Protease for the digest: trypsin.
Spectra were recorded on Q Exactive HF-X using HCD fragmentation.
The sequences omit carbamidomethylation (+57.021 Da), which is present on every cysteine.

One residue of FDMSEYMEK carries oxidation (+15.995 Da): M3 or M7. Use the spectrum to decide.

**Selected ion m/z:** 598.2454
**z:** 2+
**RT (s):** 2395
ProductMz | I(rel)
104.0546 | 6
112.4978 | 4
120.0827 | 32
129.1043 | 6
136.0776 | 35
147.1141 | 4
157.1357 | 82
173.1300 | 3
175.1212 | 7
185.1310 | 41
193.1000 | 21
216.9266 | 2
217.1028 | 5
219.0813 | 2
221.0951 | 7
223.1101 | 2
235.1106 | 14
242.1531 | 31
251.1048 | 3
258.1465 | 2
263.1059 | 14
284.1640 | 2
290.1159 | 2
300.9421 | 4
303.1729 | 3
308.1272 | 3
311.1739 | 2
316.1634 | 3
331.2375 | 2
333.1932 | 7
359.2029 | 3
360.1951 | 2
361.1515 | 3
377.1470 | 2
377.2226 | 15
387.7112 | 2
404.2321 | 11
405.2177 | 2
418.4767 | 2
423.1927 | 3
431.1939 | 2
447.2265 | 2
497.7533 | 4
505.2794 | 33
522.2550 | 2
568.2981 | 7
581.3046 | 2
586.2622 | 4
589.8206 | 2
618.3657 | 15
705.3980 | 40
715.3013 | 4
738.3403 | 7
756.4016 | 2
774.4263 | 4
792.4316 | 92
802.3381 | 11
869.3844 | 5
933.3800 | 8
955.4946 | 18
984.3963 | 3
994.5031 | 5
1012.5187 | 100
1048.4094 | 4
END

The site of modification is M7; the peptide is FDMSEYM[+15.9949]EK. A modification at M7 accounts for y(4) at 586.2622, y(5) at 715.3013 and y(6) at 802.3381, whereas one at M3 does not.

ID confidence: secure, 99%
Marked peaks:
m/z 104.05: imm. M
m/z 120.08: imm. F
m/z 129.10: y(1)-H2O
m/z 136.08: imm. Y
m/z 147.11: y(1)
m/z 235.11: a(2)
m/z 258.15: y(2)-H2O
m/z 263.11: b(2)
m/z 423.19: y(3)
m/z 586.26: y(4)
m/z 715.30: y(5)
m/z 738.34: y(6)-CH4SO
m/z 802.34: y(6)
m/z 869.38: y(7)-CH4SO
m/z 933.38: y(7)
m/z 1048.41: y(8)
Further peaks fit a co-eluting peptide: ALGYSSITAGTR [z=2] - y(1) 175.12, b(2) 185.13, b(3) 242.15, y(3) 333.19, y(4) 404.23, b(4) 405.22, y(5) 505.28, y(6) 618.37, y(7) 705.40, y(8) 792.43, y(9) 955.49, y(10) 1012.52